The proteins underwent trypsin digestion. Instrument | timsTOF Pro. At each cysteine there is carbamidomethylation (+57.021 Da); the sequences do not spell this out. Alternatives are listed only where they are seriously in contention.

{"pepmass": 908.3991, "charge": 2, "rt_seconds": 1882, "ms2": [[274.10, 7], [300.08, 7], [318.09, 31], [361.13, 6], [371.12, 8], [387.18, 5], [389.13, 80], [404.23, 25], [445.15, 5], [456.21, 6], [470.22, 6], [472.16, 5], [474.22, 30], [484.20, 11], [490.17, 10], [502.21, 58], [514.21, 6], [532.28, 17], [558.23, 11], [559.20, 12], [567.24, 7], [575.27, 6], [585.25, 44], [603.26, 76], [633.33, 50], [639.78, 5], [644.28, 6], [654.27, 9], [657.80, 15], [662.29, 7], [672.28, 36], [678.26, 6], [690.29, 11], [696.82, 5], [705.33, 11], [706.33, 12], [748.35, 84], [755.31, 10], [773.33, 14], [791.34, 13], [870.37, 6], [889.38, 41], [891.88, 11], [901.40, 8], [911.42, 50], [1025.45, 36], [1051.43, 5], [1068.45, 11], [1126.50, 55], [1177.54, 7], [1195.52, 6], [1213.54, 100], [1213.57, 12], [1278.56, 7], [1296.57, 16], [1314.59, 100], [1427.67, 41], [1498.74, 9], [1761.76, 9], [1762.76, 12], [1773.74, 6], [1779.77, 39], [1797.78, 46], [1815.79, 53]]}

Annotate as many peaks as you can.
404.23 y3 +TQR; 532.28 y4 +Q; 633.33 y5 +T; 748.35 y6 +D; 911.42 y7 +Y; 1025.45 y8 +N; 1126.50 y9 +T; 1213.54 y10 +S; 1314.59 y11 +T; 657.80 y11++; 1427.67 y12 +L; 318.09 b3 +DSD; 389.13 b4 +A; 502.21 b5 +L; 603.26 b6 +T; 690.29 b7 +S; 791.34 b8 +T; 1068.45 b10 +NY; 1195.52 y10-H2O; 1296.57 y11-H2O; 705.33 y12-H2O++; 300.08 b3-H2O; 371.12 b4-H2O; 484.20 b5-H2O; 585.25 b6-H2O; 672.28 b7-H2O; 773.33 b8-H2O; 1051.43 b10-NH3; 361.13 a4; 474.22 a5; 575.27 a6; 662.29 a7; 1815.79 prec; 274.10 internal SDA

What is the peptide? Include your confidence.
  DSDALTSTNYDTQTQR [secure]

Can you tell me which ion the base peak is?
What appears at m/z 1213.54 is y10, namely the last 10 residues (STNYDTQTQR), charge 1+.

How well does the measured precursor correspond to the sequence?
The m/z should be 908.4032 in theory, so the error is -4.5 ppm.

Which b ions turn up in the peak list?
b3, b4, b5, b6, b7, b8 and b10.

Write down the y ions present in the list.
y3, y4, y5, y6, y7, y8, y9, y10, y11 and y12.